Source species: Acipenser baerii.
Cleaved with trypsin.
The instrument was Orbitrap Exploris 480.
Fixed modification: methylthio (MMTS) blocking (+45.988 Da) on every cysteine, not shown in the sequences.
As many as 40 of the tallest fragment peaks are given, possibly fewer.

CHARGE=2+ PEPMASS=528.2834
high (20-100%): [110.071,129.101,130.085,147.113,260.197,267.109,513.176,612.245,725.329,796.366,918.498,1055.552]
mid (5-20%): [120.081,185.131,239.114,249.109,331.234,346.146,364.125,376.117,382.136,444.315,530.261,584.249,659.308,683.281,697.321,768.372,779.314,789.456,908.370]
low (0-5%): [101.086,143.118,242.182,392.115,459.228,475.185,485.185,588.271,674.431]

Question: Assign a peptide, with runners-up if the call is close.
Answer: HEDMVLALK - secure, 99%

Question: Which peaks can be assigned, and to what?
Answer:
- 110.07: imm(H)
- 129.10: y1-H2O
- 130.09: y1-NH3
- 147.11: y1
- 239.11: a2
- 260.20: y2
- 267.11: b2
- 331.23: y3
- 346.15: int(DMV)
- 364.13: b3-H2O
- 376.12: int(EDM)
- 382.14: b3
- 444.32: y4
- 459.23: int(DMVL)
- 475.19: int(EDMV)
- 485.19: a4
- 513.18: b4
- 584.25: a5
- 612.25: b5
- 674.43: y6
- 725.33: b6
- 768.37: a7
- 789.46: y7
- 796.37: b7
- 918.50: y8
- 1055.55: precursor

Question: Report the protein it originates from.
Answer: Vitellogenin-like (AOXY_G13922, A0AAD8G1Q3, Acipenser oxyrinchus), residues 474 to 482.

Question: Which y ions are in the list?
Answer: y1, y2, y3, y4, y6, y7 and y8.